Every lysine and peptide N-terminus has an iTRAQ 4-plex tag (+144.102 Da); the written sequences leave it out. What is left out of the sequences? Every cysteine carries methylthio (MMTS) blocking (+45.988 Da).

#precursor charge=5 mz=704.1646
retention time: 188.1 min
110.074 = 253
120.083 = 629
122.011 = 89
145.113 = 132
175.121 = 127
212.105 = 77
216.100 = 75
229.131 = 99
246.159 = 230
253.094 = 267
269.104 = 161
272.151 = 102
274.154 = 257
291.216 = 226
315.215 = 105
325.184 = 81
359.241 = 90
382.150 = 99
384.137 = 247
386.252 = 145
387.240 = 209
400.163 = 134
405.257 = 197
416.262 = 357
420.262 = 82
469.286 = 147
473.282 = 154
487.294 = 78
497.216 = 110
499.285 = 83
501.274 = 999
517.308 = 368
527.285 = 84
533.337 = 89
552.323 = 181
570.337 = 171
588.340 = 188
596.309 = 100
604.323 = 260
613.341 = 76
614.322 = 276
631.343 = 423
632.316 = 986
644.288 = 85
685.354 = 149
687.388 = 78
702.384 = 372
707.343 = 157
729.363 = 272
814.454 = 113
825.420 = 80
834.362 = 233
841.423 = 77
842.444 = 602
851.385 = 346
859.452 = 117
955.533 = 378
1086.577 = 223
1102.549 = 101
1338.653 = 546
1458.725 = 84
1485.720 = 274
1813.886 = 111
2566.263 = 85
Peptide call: GLATTVGDEGGFAPNLPSNEAALELLMDAINK
Conf.: 0.90
Monoisotopic mass: 3515.8061 Da | Mass error: -5.5 ppm | Explained intensity: 16% | Bonds covered: 8 of 31 | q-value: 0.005 | Taxon: Acidithiobacillus ferrooxidans | Precursor neutral mass: 3515.787 Da | Residues whose order the peaks leave open: G1-L2, V6-D8, E9-G11, F12-I30
What each peak is: 291.216 is y1 | 405.257 is y2 | 315.215 is b2 | 386.252 is b3 | 487.294 is b4 | 588.340 is b5 | 859.452 is b8 | 1102.549 is b11 | 687.388 is y5-NH3 | 469.286 is b4-H2O | 570.337 is b5-H2O | 120.083 is F immonium

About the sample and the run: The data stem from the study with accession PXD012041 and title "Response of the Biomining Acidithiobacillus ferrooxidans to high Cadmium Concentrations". organism=Acidithiobacillus ferrooxidans ATCC 53993. Recorded for this sample: strain: ATCC 53993; material: cells; itraq mix: control (114), adapted to 100 mM CdSO4 (115), 60 min shock in 75 mM CdSO4 (116). Enzyme: trypsin. Mass spectrometer used: TripleTOF 5600.